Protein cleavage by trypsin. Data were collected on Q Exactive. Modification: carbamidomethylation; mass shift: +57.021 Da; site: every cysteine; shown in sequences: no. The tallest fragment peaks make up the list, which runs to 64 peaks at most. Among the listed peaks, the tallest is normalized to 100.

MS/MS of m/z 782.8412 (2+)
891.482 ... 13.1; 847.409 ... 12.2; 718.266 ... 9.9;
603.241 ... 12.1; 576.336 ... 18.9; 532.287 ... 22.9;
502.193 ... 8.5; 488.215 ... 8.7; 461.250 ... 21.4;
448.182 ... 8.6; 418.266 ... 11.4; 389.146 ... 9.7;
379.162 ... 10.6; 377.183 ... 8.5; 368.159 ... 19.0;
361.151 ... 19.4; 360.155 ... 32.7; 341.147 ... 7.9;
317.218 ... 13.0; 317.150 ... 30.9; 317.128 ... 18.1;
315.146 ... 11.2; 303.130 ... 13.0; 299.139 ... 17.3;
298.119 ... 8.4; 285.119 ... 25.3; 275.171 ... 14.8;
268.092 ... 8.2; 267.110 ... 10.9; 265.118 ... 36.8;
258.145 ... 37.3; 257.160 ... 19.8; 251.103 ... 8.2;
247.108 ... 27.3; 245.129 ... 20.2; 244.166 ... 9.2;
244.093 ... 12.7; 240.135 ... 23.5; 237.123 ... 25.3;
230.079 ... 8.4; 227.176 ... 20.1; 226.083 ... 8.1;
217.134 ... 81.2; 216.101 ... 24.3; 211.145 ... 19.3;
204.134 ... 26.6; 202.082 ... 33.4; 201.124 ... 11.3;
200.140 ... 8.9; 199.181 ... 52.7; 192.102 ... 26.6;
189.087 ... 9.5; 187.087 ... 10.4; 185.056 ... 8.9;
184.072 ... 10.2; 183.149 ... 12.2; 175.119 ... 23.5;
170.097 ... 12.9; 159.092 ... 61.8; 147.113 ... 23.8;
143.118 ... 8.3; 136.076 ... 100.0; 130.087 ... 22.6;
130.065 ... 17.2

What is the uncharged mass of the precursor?
1563.668 Da, where the mass equals 2 times (m/z − 1.00728).

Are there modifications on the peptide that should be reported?
The answer is no.

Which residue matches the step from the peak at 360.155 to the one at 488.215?
That is a gap of 128.060, so it matches glutamine (Q) (residue mass 128.059).

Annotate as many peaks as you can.
147.113 (y1 +K), 275.171 (y2 +Q), 461.250 (y3 +W), 532.287 (y4 +A), 847.409 (y6 +WE), 245.129 (b2 +PF), 360.155 (b3 +D), 488.215 (b4 +Q), 603.241 (b5 +D), 718.266 (b6 +D), 130.087 (y1-17), 257.160 (y2-18), 258.145 (y2-17), 217.134 (a2), 502.193 (internal DWEA), 159.092 (immonium W)

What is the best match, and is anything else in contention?
PFDQDDWEAWQK
How sure: high
Not ruled out: none

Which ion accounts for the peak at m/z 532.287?
The identity of the m/z 532.287 peak is y4: the last 4 residues (AWQK), charge 1+.

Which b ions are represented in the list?
b2, b3, b4, b5 and b6.

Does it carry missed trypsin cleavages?
No.